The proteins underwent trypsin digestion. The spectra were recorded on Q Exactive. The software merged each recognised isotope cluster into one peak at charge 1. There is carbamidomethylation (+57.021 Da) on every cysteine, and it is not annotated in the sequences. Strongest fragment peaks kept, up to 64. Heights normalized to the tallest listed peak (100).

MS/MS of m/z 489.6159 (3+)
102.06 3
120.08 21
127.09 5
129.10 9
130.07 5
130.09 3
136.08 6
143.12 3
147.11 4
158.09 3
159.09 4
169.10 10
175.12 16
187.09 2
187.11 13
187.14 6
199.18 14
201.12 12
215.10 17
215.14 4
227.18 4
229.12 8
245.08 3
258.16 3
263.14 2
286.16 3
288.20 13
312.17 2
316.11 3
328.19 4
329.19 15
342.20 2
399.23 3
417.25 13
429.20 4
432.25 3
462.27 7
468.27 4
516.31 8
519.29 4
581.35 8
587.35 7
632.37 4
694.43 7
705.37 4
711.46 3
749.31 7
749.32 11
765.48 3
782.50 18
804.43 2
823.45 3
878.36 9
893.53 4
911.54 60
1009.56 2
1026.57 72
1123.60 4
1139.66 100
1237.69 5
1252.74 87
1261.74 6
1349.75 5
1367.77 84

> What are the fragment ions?
y1	175.12
y3	329.19
y6	711.46
y7	782.50
y8	911.54
y9	1026.57
y10	1139.66
y11	1252.74
y12	1367.77
b2	215.10
b3	328.19
y1-NH3	158.09
y3-NH3	312.17
y4-NH3	468.27
y5-NH3	581.35
y6-NH3	694.43
y7-NH3	765.48
y8-H2O	893.53
y12-H2O	1349.75
a2	187.11
int(IL-CO)	199.18
int(DI-CO)	201.12
int(IL)	227.18
int(DI)	229.12
int(DE)	245.08
int(DEA)	316.11
int(DIL)	342.20
int(LDEA)	429.20
Imm-E	102.06

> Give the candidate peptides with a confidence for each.
VDILDEALLRPGR, 0.99

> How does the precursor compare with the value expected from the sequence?
m/z calculated: 489.6157. Resulting error: +0.4 ppm.

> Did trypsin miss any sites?
None were missed.

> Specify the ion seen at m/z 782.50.
Peak at m/z 782.50, assigned y7: the last 7 residues (ALLRPGR), charge 1+.